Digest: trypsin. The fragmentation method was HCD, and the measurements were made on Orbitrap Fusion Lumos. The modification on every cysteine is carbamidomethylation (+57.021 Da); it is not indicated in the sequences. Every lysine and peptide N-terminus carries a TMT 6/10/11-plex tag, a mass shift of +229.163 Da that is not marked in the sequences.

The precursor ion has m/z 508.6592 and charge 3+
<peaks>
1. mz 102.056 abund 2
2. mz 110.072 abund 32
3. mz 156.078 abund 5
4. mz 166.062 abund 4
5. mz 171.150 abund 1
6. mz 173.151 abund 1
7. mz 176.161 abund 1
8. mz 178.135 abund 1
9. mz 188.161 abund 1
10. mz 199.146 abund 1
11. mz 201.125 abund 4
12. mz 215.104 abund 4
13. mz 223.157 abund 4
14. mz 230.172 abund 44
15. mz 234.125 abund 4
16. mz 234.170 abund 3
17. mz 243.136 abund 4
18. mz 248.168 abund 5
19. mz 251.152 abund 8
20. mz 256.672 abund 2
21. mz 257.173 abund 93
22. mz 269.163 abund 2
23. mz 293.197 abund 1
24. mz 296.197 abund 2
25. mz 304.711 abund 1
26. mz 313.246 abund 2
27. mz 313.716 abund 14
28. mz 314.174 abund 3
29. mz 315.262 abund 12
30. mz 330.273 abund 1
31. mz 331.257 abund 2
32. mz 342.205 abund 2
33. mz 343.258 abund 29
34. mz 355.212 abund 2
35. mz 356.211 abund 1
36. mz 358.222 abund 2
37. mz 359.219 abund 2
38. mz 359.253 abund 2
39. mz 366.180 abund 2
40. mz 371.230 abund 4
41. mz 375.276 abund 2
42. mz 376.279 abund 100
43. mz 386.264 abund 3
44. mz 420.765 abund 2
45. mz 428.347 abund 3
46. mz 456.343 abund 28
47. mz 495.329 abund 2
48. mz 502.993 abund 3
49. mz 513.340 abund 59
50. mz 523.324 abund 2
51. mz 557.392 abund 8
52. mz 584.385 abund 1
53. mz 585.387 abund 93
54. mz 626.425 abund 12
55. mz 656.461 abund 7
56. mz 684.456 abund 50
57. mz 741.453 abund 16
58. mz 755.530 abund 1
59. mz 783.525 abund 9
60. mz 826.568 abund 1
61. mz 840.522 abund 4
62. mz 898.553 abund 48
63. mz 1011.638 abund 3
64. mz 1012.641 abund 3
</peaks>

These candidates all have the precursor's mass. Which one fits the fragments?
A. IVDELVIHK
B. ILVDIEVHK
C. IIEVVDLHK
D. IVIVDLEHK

IIEVVDLHK, labeled C.

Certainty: 99%
Marked peaks: 376.279 y(1), 513.340 y(2), 257.173 y(2)²⁺, 626.425 y(3), 313.716 y(3)²⁺, 741.453 y(4), 371.230 y(4)²⁺, 840.522 y(5), 420.765 y(5)²⁺, 343.258 b(1), 456.343 b(2), 585.387 b(3), 684.456 b(4), 783.525 b(5), 898.553 b(6), 1011.638 b(7), 359.253 y(1)-NH3, 495.329 y(2)-H2O, 315.262 a(1), 428.347 a(2), 557.392 a(3), 656.461 a(4), 755.530 a(5), 171.150 int(VV-CO), 199.146 int(VV), 215.104 int(VD), 223.157 int(LH-CO), 243.136 int(IE), 251.152 int(LH), 314.174 int(VVD), 342.205 int(IEV), 366.180 int(DLH), 102.056 imm(E), 110.072 imm(H), 230.172 tag ion, 1012.641 b(7) M+1